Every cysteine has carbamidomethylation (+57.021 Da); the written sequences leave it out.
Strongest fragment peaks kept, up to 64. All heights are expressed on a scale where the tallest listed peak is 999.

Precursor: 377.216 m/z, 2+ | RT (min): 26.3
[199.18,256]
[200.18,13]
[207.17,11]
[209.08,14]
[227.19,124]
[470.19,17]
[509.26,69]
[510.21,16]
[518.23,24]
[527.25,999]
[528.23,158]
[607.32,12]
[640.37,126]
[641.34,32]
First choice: LLGDHAK (99%)
Mods: none; Elemental formula: C33H56N10O10; Monoisotopic mass: 752.4181 Da; Intensity explained: 96%; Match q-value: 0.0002; Observed mass: 752.417 Da; Order not shown by the fragments: G3-A6
Assigned peaks:
[199.18,256] a(2)+
[200.18,13] none
[207.17,11] none
[209.08,14] none
[227.19,124] b(2)+
[470.19,17] none
[509.26,69] y(5)-H2O+
[510.21,16] none
[518.23,24] b(5)-H2O+
[527.25,999] y(5)+
[528.23,158] y(5)+ isotope
[607.32,12] b(6)+
[640.37,126] y(6)+
[641.34,32] y(6)+ isotope

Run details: Proteins were cut into peptides with trypsin. Precursors were fragmented using CID. Fragment m/z values are accurate only to about 0.5.